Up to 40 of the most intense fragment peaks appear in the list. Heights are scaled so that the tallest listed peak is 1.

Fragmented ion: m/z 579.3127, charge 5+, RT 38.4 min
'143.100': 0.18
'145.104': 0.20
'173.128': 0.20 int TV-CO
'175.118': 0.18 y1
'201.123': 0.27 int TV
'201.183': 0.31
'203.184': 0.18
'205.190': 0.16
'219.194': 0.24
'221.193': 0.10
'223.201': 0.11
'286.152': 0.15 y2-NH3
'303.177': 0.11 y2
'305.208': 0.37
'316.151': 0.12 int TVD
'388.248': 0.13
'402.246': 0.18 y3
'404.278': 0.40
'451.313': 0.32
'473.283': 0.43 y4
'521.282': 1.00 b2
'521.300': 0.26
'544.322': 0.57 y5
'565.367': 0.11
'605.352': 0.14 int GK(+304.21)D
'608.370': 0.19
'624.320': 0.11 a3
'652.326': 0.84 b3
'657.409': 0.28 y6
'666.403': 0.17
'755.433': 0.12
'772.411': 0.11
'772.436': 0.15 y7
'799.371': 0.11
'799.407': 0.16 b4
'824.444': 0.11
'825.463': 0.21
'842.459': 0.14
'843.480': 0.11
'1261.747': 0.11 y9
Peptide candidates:
* (+304.21)-TDMFQTVDLFEGK(+304.21)DLAAVQR - 99%
Calculated monoisotopic mass: 2891.5313 Da
Precursor mass error: -1.4 ppm
Explained intensity: 53%
Bonds covered: 11 of 19
Protein match: Transgelin (TAGLN, A0ABI8ADB1)
Position in protein: 138-157
Stretches of unproven order: T1-D2, Q5-E11, G12-K13

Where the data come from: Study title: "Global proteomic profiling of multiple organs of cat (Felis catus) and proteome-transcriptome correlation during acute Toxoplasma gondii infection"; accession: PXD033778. Sample species: Felis catus. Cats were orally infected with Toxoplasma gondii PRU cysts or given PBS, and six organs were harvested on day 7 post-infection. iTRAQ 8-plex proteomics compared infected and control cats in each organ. Sample conditions: time: 7 days post-infection. The proteins had been digested by trypsin. MS used: TripleTOF 5600.